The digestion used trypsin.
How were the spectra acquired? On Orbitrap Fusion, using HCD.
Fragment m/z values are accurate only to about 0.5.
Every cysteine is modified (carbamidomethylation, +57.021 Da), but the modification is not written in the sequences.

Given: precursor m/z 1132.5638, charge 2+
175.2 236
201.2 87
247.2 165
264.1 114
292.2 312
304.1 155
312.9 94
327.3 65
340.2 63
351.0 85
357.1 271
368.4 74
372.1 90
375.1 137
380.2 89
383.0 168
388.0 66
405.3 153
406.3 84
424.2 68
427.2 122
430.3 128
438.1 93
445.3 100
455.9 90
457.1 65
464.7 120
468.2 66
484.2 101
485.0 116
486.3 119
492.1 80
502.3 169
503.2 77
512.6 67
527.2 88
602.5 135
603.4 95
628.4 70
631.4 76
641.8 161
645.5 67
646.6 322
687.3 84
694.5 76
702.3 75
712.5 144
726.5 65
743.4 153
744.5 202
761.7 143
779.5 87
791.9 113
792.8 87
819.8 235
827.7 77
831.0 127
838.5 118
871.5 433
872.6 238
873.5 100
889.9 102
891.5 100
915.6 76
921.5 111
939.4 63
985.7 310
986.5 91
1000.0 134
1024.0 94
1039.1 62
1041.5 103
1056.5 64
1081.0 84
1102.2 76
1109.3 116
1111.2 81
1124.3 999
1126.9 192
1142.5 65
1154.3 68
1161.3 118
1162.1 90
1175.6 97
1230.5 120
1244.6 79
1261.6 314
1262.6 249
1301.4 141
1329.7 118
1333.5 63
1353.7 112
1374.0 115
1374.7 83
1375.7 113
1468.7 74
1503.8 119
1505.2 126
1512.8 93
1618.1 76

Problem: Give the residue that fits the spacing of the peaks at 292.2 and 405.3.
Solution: The step is 113.1; leucine or isoleucine (L/I) has residue mass 113.1 and matches it.

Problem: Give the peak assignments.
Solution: 175.2 y1+ | 304.1 y2+ | 375.1 y3+ | 646.6 y6+ | 871.5 y8+ | 985.7 y9+ | 1261.6 y11+ | 1374.7 y12+ | 1503.8 y13+ | 292.2 b2+ | 405.3 b3+ | 357.1 y3-H2O+ | 628.4 y6-H2O+ | 1244.6 y11-NH3+ | 445.3 b4-NH3+ | 502.3 b5-NH3+ | 743.4 b7-H2O+ | 744.5 b7-NH3+ | 1375.7 b12-H2O+ | 264.1 a2+ | 503.2 b5-NH3+ isotope

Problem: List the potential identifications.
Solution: QYLGGELEIEFNPQGTLAER
Conf.: very strong

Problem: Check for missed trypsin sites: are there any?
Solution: The peptide contains none.

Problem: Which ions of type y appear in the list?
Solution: y1, y2, y3, y6, y8, y9, y11, y12 and y13.

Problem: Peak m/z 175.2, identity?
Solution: The m/z 175.2 peak is y1+, meaning the last residue (R), charge 1+.

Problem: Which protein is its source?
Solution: CoA transferase subunit A (KEC54_16285, A0AAX3W9P9), residues 88 to 107; the same sequence is also encoded elsewhere (other genes: 1).